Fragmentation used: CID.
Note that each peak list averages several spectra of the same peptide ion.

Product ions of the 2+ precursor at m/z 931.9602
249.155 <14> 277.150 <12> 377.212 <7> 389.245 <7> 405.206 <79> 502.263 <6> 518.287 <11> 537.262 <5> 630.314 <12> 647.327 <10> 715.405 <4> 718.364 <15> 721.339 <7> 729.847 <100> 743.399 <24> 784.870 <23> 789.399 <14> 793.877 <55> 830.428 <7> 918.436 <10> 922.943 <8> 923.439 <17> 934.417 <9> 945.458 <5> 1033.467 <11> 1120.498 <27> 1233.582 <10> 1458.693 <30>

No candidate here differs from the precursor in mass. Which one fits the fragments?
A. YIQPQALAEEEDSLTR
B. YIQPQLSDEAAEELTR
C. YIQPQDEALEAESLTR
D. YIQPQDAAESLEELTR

YIQPQLSDEAAEELTR, option B. Tally of matched b and y ions: 9 for A, 19 for B, 10 for C and 11 for D.

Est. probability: 99%
Annotation:
389.245 → y3
518.287 → y4
647.327 → y5
718.364 → y6
789.399 → y7
918.436 → y8
1033.467 → y9
1120.498 → y10
1233.582 → y11
1458.693 → y13
729.847 → y13^2
793.877 → y14^2
277.150 → b2
405.206 → b3
502.263 → b4
630.314 → b5
743.399 → b6
830.428 → b7
945.458 → b8
721.339 → y13-NH3^2
784.870 → y14-H2O^2
249.155 → a2
377.212 → a3
715.405 → a6
922.943 → precursor-H2O^2
923.439 → precursor-NH3^2